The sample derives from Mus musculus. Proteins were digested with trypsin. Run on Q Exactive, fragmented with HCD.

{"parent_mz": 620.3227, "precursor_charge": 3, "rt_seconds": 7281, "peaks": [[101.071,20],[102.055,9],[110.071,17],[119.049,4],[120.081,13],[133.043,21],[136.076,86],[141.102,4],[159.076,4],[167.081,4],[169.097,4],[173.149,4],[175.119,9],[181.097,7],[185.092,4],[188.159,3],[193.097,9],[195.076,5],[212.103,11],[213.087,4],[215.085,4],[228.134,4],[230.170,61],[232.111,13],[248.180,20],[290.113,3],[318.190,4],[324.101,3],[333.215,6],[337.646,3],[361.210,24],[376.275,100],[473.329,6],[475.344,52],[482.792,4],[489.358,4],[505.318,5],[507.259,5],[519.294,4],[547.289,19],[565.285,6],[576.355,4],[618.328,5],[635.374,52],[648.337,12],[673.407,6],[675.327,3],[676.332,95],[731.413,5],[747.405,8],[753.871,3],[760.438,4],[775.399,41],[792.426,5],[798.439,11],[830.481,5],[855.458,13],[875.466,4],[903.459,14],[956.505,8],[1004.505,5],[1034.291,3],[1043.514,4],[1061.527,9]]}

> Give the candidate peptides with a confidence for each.
[+229.1629]-MWEVQTGYC[+57.0215]VK[+229.1629]
Confidence in the match: secure, 99%

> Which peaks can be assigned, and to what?
101.071 (Imm-Q) | 102.055 (Imm-E) | 133.043 (Imm-C(cam)) | 136.076 (Imm-Y) | 159.076 (internal TG) | 228.134 (internal VQ) | 230.170 (tag ion) | 318.190 (y3²⁺) | 324.101 (internal YC[+57.0215]) | 333.215 (a1) | 361.210 (b1) | 376.275 (y1) | 475.344 (y2) | 519.294 (a2) | 547.289 (b2) | 635.374 (y3) | 648.337 (a3) | 676.332 (b3) | 747.405 (a4) | 775.399 (b4) | 798.439 (y4) | 855.458 (y5) | 875.466 (a5) | 903.459 (b5) | 956.505 (y6) | 1004.505 (b6) | 1043.514 (b7-H2O) | 1061.527 (b7)

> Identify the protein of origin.
Platelet-activating factor acetylhydrolase IB subunit beta (Pafah1b1, P63005), residues 218 to 228.

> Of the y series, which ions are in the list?
y1, y2, y3, y4, y5 and y6.

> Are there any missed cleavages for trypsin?
None.